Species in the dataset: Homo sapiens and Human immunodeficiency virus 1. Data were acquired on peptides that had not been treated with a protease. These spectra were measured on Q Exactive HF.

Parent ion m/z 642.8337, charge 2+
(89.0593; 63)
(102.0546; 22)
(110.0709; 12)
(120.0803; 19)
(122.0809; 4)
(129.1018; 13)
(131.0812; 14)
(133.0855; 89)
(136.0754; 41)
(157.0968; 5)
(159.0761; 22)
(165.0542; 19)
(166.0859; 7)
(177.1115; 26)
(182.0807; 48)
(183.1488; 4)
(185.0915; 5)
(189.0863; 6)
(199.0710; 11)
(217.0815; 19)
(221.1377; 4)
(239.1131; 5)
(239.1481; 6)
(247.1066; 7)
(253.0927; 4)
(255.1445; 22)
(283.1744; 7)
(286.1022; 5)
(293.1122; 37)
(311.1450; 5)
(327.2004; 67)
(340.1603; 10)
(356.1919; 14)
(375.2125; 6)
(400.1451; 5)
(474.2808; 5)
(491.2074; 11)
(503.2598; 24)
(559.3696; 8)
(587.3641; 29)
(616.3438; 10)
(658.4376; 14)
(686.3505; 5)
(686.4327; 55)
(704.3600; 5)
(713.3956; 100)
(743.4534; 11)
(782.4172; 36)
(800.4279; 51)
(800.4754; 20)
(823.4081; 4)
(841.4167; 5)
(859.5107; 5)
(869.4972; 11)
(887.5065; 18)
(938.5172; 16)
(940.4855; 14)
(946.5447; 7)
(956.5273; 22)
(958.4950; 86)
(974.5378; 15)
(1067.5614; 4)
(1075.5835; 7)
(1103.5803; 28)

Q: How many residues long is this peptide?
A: Peptide length = 12 residues.

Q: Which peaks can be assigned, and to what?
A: 182.0807 [y1]; 375.2125 [b3]; 474.2808 [b4]; 587.3641 [b5]; 686.4327 [b6]; 743.4534 [b7]; 800.4754 [b8]; 887.5065 [b9]; 974.5378 [b10]; 1103.5803 [b11]; 293.1122 [y2-H2O]; 869.4972 [b9-H2O]; 956.5273 [b10-H2O]; 559.3696 [a5]; 658.4376 [a6]; 859.5107 [a9]; 946.5447 [a10]; 1075.5835 [a11]; 327.2004 [int(IVGG)]; 102.0546 [imm. E]; 120.0803 [imm. F]; 136.0754 [imm. Y]

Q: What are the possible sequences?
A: FARVIVGGSSEY
Estimated confidence: high

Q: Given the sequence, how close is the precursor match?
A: Calculation gives m/z 642.8328, hence an error of +1.4 ppm.

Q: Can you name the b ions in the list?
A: b3, b4, b5, b6, b7, b8, b9, b10 and b11.